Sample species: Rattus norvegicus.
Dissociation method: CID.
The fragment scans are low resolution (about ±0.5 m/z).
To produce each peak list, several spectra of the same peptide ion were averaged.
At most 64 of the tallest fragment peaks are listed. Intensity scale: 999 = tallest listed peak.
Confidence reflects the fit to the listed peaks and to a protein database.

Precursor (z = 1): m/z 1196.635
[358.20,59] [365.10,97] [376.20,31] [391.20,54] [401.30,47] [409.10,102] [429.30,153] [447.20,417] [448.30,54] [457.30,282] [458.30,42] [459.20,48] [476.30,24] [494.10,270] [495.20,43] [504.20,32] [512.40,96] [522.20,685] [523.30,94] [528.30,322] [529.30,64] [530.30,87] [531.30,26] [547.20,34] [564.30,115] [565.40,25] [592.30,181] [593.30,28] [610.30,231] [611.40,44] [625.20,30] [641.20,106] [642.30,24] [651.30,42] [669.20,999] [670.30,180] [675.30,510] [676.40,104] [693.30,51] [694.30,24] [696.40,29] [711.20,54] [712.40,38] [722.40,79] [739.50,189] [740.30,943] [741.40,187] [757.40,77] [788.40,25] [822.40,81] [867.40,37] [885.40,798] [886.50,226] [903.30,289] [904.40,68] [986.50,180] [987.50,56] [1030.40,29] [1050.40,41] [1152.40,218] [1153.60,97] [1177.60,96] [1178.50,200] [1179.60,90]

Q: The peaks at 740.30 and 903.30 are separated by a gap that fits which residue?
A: Observed 163.00, residue mass 163.06, matched to tyrosine (Y).

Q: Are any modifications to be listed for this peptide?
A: Yes, the peptide carries cyclisation to pyroglutamate on Q1.

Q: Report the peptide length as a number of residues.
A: Residues: 10.

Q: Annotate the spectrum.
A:
457.30  y3 +YFK
528.30  y4 +A
675.30  y5 +F
788.40  y6 +L
986.50  y8 +TP
409.10  b4
522.20  b5 +L
669.20  b6 +F
740.30  b7 +A
903.30  b8 +Y
504.20  b5-H2O
651.30  b6-H2O
641.20  a6
885.40  y7 or b8-H2O
1178.50  precursor-H2O
458.30  y3 isotope
523.30  b5 isotope
529.30  y4 isotope
670.30  b6 isotope
676.40  y5 isotope
741.40  b7 isotope
904.40  b8 isotope
987.50  y8 isotope

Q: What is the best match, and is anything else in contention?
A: Q(pyro)VTPLFAYFK
Reliability: 99%

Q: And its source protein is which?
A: Aminopeptidase N (Anpep, P15684), residues 724 to 733.

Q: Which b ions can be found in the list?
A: b4, b5, b6, b7 and b8.

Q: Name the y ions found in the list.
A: y3, y4, y5, y6 and y8.

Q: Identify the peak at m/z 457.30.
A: That peak, m/z 457.30, is y3: the last 3 residues (YFK), charge 1+.